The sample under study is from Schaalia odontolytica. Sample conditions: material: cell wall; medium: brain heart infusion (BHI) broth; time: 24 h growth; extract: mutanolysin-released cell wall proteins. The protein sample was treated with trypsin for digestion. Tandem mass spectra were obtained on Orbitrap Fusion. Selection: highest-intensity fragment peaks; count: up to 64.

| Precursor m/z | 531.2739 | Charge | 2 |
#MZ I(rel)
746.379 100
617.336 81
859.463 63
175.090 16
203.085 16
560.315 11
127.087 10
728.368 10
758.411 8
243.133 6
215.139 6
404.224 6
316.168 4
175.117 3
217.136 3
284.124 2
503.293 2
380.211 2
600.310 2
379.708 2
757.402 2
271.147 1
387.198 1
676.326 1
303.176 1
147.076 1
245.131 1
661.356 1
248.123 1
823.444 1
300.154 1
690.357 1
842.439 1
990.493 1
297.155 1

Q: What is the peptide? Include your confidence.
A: {"AMIEGGVTQR": 0.99}

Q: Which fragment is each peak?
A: 175.090 a2, 175.117 y1, 203.085 b2, 215.139 internal-IE-CO, 217.136 internal-MI-CO, 243.133 internal-IE, 245.131 internal-MI, 300.154 internal-IEG, 303.176 y2, 316.168 b3, 387.198 y3-NH3, 404.224 y3, 503.293 y4, 560.315 y5, 600.310 y6-NH3, 617.336 y6, 728.368 y7-H2O, 746.379 y7, 842.439 y8-NH3, 859.463 y8

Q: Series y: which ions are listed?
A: y1, y2, y3, y4, y5, y6, y7 and y8.